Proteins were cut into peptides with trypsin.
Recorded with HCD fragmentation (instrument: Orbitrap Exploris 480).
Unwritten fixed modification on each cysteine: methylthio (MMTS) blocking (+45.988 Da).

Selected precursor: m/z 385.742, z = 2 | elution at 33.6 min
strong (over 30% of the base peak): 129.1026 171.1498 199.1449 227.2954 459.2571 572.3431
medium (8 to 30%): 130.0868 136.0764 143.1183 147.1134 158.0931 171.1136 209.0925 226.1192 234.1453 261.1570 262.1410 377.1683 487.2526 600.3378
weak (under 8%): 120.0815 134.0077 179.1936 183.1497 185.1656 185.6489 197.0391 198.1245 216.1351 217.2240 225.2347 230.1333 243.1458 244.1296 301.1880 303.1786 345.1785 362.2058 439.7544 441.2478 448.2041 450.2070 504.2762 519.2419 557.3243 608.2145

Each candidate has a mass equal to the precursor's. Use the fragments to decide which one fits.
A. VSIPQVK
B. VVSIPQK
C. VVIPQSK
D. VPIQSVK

C, that is, VVIPQSK.

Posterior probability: 0.99
Labelled peaks:
- y1-H2O, 129.1026
- y1-NH3, 130.0868
- y1, 147.1134
- a2, 171.1498
- int PQ-CO, 198.1245
- b2, 199.1449
- y2-H2O, 216.1351
- int PQ, 226.1192
- y4^2+, 230.1333
- y2, 234.1453
- y3-NH3, 345.1785
- y3, 362.2058
- y4-H2O, 441.2478
- y4, 459.2571
- y5, 572.3431